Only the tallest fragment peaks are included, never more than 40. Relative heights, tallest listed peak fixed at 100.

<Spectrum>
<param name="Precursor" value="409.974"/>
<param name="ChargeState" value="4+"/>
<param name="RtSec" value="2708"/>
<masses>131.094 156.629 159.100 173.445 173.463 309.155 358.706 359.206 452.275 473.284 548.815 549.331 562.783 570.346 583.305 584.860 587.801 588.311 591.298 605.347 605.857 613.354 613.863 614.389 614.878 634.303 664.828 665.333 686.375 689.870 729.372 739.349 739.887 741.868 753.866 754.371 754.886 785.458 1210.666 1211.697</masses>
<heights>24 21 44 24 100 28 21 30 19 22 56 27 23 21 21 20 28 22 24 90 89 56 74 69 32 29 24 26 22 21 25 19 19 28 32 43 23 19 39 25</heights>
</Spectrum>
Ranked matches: {"LERGQQQSLELAHK": "90%"}
Chemical formula: C69H117N23O23
Calculated monoisotopic mass: 1635.8693 Da
Matched intensity: 8%
Cleavages seen: 4 of 13
Species: Mus musculus
Precursor neutral mass: 1635.867 Da
Stretches of unproven order: L1-E2, R3-G4, Q5-E10, L11-H13
Fragment annotation: 131.094 z1; 452.275 z4; 583.305 z10 2+; 689.870 z12 2+; 473.284 c4

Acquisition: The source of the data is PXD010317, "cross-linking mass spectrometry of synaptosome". The sample analysed here came from Mus musculus. Conditions of this sample: run type: fraction series; strain: C57BL/6; material: hippocampus; extract: synaptosome fraction; treatment: DSSO cross-linking; fraction: SCX fraction 19. Digestion of the proteins employed trypsin. Instrument and fragmentation method: LTQ Orbitrap Elite, ETD.